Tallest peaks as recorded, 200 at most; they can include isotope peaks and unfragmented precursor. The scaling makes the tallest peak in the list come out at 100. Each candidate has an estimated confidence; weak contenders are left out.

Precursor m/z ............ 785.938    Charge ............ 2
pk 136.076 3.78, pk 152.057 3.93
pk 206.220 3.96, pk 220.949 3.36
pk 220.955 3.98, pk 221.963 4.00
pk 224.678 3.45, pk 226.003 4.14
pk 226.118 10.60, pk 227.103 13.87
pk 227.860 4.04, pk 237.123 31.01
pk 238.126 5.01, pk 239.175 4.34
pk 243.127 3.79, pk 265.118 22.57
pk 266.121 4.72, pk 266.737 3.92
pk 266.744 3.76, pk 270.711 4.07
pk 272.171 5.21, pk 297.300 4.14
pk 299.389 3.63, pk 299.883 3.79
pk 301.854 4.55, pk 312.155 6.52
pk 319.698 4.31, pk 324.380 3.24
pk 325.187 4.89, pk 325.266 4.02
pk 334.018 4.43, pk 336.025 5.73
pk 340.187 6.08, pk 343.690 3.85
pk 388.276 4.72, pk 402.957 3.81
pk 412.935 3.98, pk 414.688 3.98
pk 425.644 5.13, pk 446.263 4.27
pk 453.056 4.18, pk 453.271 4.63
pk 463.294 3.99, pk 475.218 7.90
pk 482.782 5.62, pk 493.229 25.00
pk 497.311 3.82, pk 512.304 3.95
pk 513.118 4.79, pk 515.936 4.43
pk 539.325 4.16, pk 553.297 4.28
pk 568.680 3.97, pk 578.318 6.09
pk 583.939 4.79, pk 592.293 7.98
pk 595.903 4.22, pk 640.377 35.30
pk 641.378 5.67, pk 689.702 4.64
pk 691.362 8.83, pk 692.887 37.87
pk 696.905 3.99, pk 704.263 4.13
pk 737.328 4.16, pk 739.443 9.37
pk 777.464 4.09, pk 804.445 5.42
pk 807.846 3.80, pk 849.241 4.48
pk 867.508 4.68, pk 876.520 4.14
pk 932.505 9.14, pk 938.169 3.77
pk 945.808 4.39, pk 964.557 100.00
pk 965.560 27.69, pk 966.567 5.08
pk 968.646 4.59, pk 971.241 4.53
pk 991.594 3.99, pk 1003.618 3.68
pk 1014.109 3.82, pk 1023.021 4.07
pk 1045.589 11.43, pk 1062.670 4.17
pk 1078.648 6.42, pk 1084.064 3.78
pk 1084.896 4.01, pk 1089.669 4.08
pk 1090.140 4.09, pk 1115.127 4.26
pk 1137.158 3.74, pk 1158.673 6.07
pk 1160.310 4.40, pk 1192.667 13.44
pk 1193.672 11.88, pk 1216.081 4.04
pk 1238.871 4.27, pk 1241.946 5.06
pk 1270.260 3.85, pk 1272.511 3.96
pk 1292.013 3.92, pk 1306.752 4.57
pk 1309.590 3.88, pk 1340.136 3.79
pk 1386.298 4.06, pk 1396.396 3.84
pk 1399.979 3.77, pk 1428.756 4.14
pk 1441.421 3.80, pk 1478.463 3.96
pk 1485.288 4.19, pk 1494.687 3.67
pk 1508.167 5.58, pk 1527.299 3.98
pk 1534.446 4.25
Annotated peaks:
ion	m/z
y5	592.293
y6	691.362
y7	804.445
y8	932.505
y9	1045.589
y10	1158.673
y12²⁺	692.887
Suggested sequence: VSPELLQLVTQTDK - fairly high
Mods: none; Theoretical neutral mass: 1569.8614 Da; Intensity explained: 11%; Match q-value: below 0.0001; Source protein: Uncharacterized protein (CHLRE_08g381483v5, A0A2K3DI23); Position in protein: 20-33
Probable second peptide in the scan: TYIDLPQVPALSPR, 2+, precursor 785.44. Ions: b2 265.118, y2 272.171, b4 493.229, y6 640.377, y7 739.443, y8 867.508, y9 964.557, y11 1192.667

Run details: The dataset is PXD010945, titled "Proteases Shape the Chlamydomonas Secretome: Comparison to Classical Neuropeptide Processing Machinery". The sample was obtained from Chlamydomonas reinhardtii. Sample conditions: material: soluble secretome of mating gametes; extract: SDS-PAGE gel slice, tryptic digest. Proteins were cut into peptides with trypsin. MS instrument: Orbitrap Fusion.